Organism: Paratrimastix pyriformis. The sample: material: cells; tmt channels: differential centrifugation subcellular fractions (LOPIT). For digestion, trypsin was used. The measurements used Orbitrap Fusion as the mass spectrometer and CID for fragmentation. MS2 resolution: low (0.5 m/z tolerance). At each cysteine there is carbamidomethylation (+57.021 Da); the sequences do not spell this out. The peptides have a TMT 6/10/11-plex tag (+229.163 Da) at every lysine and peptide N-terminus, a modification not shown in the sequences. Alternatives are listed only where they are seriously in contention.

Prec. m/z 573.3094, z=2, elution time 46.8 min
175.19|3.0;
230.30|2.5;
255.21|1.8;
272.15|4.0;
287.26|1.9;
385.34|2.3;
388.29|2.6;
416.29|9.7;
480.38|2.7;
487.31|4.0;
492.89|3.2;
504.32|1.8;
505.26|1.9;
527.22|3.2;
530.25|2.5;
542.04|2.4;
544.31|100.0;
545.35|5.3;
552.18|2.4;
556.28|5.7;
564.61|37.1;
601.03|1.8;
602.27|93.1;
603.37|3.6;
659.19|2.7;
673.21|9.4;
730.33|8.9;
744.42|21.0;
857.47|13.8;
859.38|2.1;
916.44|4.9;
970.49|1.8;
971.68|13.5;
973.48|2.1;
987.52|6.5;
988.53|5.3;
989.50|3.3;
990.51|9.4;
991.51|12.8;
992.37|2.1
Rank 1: GEADAALNR
Probability: 99%
PTMs: only the fixed ones | Formula: C44[13C]4H81N14[15N]O17 | Intensity explained: 81% | Cleavages seen: 8 of 8 | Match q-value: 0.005 | Termini: one end was not made by the enzyme
Peak annotations: 175.19 -> y1; 272.15 -> y2-NH3; 287.26 -> b1; 385.34 -> y3-NH3; 388.29 -> a2; 416.29 -> b2; 487.31 -> b3; 527.22 -> y5-NH3; 544.31 -> y5; 545.35 -> y5 isotope; 564.61 -> p-H2O 2+; 602.27 -> b4; 603.37 -> b4 isotope; 673.21 -> b5; 730.33 -> y7; 744.42 -> b6; 857.47 -> b7; 859.38 -> y8; 971.68 -> b8